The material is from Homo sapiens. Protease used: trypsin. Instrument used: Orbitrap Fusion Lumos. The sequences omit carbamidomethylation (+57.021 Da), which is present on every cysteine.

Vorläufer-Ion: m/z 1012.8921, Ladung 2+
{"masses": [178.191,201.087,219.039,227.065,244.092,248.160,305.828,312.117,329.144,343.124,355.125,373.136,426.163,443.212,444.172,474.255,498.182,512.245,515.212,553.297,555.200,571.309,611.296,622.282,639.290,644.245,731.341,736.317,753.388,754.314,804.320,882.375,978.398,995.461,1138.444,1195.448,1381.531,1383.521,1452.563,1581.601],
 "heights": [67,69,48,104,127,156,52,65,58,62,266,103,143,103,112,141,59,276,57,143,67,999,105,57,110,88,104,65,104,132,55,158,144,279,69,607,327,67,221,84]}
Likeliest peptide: EDQAEAWGCSCCPPETK - 0.99
Formula: C81H121N23O32S3
Error: -0.7 ppm
Bond coverage: 11 of 16
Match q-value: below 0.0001
Ion assignments: 248.160 y2+ | 474.255 y4+ | 571.309 y5+ | 731.341 y6+ | 978.398 y8+ | 1138.444 y9+ | 1195.448 y10+ | 1381.531 y11+ | 1452.563 y12+ | 1581.601 y13+ | 373.136 b3+ | 444.172 b4+ | 644.245 b6+ | 553.297 y5-H2O+ | 227.065 b2-H2O+ | 355.125 b3-H2O+ | 426.163 b4-H2O+ | 555.200 b5-H2O+ | 201.087 AE internal | 244.092 DQ internal | 329.144 QAE internal